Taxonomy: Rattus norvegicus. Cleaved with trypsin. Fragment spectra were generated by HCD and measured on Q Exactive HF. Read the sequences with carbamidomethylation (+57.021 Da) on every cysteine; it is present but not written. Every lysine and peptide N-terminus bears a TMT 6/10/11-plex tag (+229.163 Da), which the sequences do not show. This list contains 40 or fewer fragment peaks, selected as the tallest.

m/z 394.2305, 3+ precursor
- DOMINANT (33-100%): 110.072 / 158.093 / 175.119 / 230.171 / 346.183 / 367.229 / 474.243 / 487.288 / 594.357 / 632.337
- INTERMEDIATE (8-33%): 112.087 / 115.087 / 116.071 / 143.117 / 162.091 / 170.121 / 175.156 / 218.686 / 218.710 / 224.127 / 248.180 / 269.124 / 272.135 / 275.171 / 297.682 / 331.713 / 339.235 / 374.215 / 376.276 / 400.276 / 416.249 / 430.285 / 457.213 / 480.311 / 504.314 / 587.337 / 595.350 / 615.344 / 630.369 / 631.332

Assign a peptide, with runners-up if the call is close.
{"HLNLQGNR": "99%"}

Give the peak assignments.
110.072 imm H, 112.087 imm R-NH3, 158.093 y1-NH3, 175.119 y1, 230.171 tag ion, 272.135 y2-NH3, 297.682 b3++, 339.235 a1, 346.183 y3, 367.229 b1, 457.213 y4-NH3, 474.243 y4, 480.311 b2, 594.357 b3

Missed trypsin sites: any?
No, none.

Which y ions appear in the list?
y1, y3 and y4.